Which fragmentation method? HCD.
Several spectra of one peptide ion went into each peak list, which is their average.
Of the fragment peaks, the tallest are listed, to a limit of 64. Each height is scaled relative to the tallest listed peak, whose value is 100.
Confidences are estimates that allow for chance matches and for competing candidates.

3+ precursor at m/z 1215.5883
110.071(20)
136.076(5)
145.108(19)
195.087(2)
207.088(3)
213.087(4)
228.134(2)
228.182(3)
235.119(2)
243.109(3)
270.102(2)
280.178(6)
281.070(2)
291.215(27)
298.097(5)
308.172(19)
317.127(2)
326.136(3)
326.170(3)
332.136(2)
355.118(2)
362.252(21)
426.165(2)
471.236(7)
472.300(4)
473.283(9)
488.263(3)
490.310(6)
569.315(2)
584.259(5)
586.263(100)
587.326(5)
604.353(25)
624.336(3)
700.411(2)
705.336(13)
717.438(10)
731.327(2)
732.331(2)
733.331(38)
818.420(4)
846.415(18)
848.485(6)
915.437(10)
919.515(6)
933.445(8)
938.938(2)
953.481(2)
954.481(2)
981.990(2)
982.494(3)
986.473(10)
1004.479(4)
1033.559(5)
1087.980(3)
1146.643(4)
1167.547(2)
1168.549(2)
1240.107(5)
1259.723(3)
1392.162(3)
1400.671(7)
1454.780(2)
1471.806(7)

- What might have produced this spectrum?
  1. (+144.10)-YYDFLSAYSSVNQGHC(+57.02)HPDILNAMINQAK(+144.10) (confidence 0.99)

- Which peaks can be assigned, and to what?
  586.263 (b3), 733.331 (b4), 291.215 (y1), 604.353 (y4), 362.252 (y2), 110.071 (H immonium), 145.108 (whole tag), 308.172 (b1), 846.415 (b5), 705.336 (a4), 717.438 (y5), 915.437 (b6-H2O), 986.473 (b7-H2O), 473.283 (y3-NH3), 933.445 (b6), 1471.806 (y12), 471.236 (b2), 848.485 (y6), 490.310 (y3), 280.178 (a1), 919.515 (y7), 136.076 (Y immonium), 298.097 (internal HC(+57.02)), 1033.559 (y8), 587.326 (y4-NH3), 1004.479 (b7), 472.300 (y3-H2O), 818.420 (a5), 213.087 (internal PD), 1146.643 (y9), 326.170 (internal PDI), 982.494 (y16^2 iso1), 243.109 (internal NQ), 624.336 (internal PDILNA), 1259.723 (y10), 1168.549 (b8 iso1), 981.990 (y16^2), 1167.547 (b8), 1454.780 (y12-NH3), 235.119 (internal HP), 195.087 (internal GH), 270.102 (internal HC(+57.02)-CO), 355.118 (internal GHC(+57.02)), 426.165 (internal YDF), 228.134 (internal LN), 938.938 (b15^2), 700.411 (y5-NH3), 317.127 (internal NAM), 953.481 (y15^2)